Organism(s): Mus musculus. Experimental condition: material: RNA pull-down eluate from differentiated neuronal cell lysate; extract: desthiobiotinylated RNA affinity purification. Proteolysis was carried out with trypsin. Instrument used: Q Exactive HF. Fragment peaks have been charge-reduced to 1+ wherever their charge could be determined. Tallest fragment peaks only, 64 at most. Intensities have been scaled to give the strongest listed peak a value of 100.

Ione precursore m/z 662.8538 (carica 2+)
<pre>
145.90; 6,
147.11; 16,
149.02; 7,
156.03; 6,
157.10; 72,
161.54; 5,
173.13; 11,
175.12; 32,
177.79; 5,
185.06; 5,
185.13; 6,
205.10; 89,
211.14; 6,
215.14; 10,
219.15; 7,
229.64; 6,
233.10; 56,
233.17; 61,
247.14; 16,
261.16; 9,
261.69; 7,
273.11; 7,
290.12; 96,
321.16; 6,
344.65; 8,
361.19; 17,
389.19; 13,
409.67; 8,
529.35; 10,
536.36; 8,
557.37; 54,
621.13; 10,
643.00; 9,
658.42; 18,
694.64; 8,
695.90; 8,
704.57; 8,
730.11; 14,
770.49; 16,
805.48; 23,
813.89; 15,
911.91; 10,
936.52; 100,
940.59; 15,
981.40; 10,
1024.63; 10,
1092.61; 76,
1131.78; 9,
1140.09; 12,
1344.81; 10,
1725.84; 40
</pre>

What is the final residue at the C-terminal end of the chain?
Residue: lysine (K).

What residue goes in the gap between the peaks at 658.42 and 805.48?
The gap amounts to 147.06; the matching residue is phenylalanine (F) at residue mass 147.07.

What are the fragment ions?
147.11: y1 +K
557.37: y5
658.42: y6 +T
805.48: y7 +F
936.52: y8 +M
1092.61: y10 +GV
233.10: b2 +TM
290.12: b3 +G
389.19: b4 +V
205.10: a2
361.19: a4
157.10: int. GV
211.14: int. PL
215.14: int. LT

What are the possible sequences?
TMGVMFTPLTVK, probability 99%

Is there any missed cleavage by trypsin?
No missed sites.